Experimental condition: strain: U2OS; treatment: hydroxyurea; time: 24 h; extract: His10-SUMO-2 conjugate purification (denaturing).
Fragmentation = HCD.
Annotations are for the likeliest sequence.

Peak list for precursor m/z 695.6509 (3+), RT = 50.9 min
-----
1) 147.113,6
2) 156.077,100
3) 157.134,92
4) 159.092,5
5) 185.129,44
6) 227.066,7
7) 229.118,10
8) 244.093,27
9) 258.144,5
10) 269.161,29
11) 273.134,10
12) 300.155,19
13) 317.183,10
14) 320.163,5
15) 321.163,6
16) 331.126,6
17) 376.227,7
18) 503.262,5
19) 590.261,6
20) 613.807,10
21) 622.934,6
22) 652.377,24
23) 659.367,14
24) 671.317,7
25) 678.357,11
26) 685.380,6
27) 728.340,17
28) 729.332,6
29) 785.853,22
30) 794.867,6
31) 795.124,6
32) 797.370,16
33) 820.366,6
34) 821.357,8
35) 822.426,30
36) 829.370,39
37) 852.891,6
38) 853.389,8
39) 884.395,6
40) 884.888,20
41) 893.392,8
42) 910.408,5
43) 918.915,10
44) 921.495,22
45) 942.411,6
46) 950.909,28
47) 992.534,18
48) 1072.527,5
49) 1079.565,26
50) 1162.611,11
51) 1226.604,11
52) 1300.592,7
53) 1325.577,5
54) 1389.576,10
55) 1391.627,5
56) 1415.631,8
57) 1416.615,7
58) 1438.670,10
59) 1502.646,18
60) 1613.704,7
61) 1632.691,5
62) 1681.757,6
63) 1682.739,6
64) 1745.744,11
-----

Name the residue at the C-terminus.
Residue: histidine (H).

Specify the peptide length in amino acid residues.
18 residues long.

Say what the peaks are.
156.077 y1+, 269.161 y2+, 503.262 y4+, 659.367 y5+, 822.426 y6+, 921.495 y7+, 992.534 y8+, 1079.565 y9+, 1226.604 y10+, 613.807 y10++, 671.317 y11++, 728.340 y12++, 785.853 y13++, 829.370 y14++, 893.392 y15++, 950.909 y16++, 185.129 b2+, 300.155 b3+, 797.370 y14-CH4SO++, 820.366 y14-H2O++, 884.395 y15-H2O++, 884.888 y15-NH3++, 918.915 y16-CH4SO++, 157.134 a2+, 229.118 internal-LD, 244.093 internal-DQ, 258.144 internal-SAV, 331.126 internal-DQS

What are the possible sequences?
ALDQSDNDM[Oxidation]SAVYRAYIH - high, 99%

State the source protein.
Cytokine-like nuclear factor N-PAC (GLYR1, Q49A26), residues 536 to 553.